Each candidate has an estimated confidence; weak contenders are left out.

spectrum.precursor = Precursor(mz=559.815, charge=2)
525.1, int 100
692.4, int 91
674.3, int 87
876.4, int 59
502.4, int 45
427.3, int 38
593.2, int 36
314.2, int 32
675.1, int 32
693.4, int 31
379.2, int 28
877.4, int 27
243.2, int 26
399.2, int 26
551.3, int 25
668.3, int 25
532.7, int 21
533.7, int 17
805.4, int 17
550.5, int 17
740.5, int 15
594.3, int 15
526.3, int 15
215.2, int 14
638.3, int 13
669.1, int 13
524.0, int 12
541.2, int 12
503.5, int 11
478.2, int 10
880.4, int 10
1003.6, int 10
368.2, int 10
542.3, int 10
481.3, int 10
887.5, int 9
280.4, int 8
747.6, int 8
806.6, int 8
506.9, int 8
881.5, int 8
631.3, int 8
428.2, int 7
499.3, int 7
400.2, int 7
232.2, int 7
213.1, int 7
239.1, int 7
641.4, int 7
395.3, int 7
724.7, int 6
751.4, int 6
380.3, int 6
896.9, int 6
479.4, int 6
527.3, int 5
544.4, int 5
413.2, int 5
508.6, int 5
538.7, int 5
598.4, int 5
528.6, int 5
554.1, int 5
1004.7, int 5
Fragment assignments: y6 (692.4) | y8 (876.4) | b4 (427.3) | y5 (593.2) | b3 (314.2) | y6 13C (693.4) | y3 (379.2) | y8 13C (877.4) | b2 (243.2) | a4 (399.2) | y7 (805.4) | b7 (740.5) | y5 13C (594.3) | a2 or y2-NH3 (215.2) | y4 (478.2) | b8 (887.5) | y7 13C (806.6) | b4 13C (428.2) | y2 (232.2) | b6 (641.4) | y3 13C (380.3)
Interpretation: LEAIVDVFGR (confident)
PTMs: none
Monoisotopic mass: 1117.6132 Da
Intensity explained: 44%
Cleavages seen: 7 of 9
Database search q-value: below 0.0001
Taxon: Eubacterium limosum
Residues whose order the peaks leave open: L1-E2, G9-R10

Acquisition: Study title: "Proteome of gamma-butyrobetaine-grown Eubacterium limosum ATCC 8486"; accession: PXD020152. The analysed material came from Eubacterium limosum. Cleavage enzyme: trypsin. The instrument was Orbitrap Fusion. The fragment scans are low resolution (about ±0.5 m/z).